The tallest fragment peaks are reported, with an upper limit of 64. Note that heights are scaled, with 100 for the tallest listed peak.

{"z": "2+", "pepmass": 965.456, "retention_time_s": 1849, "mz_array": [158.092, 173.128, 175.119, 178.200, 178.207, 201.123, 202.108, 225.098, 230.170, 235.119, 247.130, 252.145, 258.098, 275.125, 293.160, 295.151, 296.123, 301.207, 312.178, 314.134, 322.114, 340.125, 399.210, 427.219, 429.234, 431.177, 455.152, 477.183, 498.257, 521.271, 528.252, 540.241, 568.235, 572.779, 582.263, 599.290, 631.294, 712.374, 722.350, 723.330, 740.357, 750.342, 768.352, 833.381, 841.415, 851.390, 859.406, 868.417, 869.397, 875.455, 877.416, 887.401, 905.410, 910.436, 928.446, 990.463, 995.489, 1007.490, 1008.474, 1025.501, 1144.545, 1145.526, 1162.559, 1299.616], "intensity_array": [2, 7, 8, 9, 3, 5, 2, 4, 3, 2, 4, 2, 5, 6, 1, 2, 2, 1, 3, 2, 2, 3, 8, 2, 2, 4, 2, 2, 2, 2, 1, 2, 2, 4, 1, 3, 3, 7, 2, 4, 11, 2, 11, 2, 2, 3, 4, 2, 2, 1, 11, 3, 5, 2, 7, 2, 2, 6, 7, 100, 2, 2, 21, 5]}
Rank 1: SLLDSDHHPSEIAESHR
Certainty: 99%
Other possibilities: none close
Modifications: none
Formula: C80H124N26O30
Theoretical neutral mass: 1928.8977 Da
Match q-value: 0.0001
Protein's organism: Mus musculus
Neutral mass: 1928.897 Da
Residues the ladder does not order: S1-L2, L3-D4, S5-D6
Fragment matches: 175.12: y1 +R, 312.18: y2 +H, 399.21: y3 +S, 528.25: y4 +E, 599.29: y5 +A, 712.37: y6 +I, 841.42: y7 +E, 928.45: y8 +S, 1025.50: y9 +P, 1162.56: y10 +H, 1299.62: y11 +H, 201.12: b2 +SL, 429.23: b4 +LD, 631.29: b6 +SD, 768.35: b7 +H, 905.41: b8 +H, 158.09: y1-NH3, 295.15: y2-NH3, 582.26: y5-NH3, 910.44: y8-H2O, 1007.49: y9-H2O, 1008.47: y9-NH3, 1144.55: y10-H2O, 1145.53: y10-NH3, 572.78: y10-H2O^2+, 498.26: b5-H2O, 750.34: b7-H2O, 887.40: b8-H2O, 869.40: b16-H2O^2+, 173.13: a2, 740.36: a7, 877.42: a8, 225.10: internal SH, 235.12: internal HP, 247.13: internal HH-CO, 275.13: internal HH, 296.12: internal PSE-H2O, 314.13: internal PSE, 322.11: internal SDH-H2O, 340.13: internal SDH, 427.22: internal PSEI, 431.18: internal LDSD, 455.15: internal DSDH, 477.18: internal SDHH

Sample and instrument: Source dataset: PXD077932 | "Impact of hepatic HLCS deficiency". Biological source: Mus musculus. Enzyme used for proteolysis: trypsin. Instrument = Orbitrap Fusion Lumos; fragmentation = HCD.